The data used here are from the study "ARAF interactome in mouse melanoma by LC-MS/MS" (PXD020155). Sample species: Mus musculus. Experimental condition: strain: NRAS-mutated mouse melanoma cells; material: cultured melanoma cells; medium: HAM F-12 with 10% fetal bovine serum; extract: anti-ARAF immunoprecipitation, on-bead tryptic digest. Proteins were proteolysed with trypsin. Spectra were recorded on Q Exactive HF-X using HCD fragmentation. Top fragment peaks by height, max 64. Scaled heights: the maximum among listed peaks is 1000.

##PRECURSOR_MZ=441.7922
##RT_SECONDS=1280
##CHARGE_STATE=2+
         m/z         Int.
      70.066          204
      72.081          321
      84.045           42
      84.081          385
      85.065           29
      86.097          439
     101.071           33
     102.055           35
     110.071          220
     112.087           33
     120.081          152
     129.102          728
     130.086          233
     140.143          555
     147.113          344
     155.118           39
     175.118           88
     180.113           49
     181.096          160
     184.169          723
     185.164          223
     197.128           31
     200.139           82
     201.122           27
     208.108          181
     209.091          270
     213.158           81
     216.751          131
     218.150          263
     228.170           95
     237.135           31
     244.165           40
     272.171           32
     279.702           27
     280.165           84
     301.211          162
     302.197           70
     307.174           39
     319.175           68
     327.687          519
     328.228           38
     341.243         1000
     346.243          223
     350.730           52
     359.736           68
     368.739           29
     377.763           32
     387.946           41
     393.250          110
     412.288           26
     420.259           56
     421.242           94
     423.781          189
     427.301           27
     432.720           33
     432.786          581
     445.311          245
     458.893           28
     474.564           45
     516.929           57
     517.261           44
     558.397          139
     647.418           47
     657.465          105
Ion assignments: 147.11 is y1 +K; 218.15 is y2 +A; 346.24 is y3 +K; 445.31 is y4 +V; 558.40 is y5 +I; 279.70 is y5++; 657.47 is y6 +V; 377.76 is y7++ +P; 368.74 is b7++; 129.10 is y1-H2O; 130.09 is y1-NH3; 200.14 is y2-H2O; 201.12 is y2-NH3; 427.30 is y4-H2O; 208.11 is b2-H2O; 209.09 is b2-NH3; 307.17 is b3-H2O; 420.26 is b4-H2O; 421.24 is b4-NH3; 647.42 is b6-H2O; 359.74 is b7-H2O++; 101.07 is a1; 432.79 is parent-H2O++; 412.29 is internal IVKA; 70.07 is imm P; 72.08 is imm V; 84.05 is imm Q-NH3; 84.08 is imm K-NH3; 86.10 is imm L/I
Proposed peptides:
- QPVIVKAK - secure
Matched intensity: 50% | Protein match: Large ribosomal subunit protein uL15 (Rpl27a, P14115) | Species: Mus musculus | Residues the ladder does not order: none